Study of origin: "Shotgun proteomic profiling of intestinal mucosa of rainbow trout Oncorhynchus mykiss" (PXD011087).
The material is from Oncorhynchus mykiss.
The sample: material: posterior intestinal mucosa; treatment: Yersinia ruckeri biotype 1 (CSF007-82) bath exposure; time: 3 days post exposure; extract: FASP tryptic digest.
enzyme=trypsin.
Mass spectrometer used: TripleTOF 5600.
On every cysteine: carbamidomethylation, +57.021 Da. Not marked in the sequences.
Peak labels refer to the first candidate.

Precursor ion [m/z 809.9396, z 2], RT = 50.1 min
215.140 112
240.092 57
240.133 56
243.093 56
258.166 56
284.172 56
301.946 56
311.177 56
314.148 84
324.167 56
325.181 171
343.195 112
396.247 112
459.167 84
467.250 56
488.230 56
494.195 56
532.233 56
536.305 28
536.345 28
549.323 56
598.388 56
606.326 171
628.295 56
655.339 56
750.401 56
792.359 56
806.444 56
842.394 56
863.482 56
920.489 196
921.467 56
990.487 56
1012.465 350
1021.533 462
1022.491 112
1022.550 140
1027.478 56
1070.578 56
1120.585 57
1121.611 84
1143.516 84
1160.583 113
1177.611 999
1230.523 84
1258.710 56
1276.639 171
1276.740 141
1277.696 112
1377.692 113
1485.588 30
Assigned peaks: 215.14 [internal LT] | 325.18 [b4-18] | 343.20 [b4] | 606.33 [y6] | 806.44 [y8] | 920.49 [y9] | 1021.53 [y10] | 1070.58 [b12] | 1120.59 [y11] | 1160.58 [y12-17] | 1177.61 [y12]
Leading candidate: GALTVGVTNTVGSSISR [secure, 99%]
Modifications: none; Precursor error: -2.4 ppm; Share of listed intensity explained: 45%; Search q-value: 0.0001; Measured neutral mass: 1617.865 Da; Residues whose order the peaks leave open: G1-T4, T10-V11, S13-R17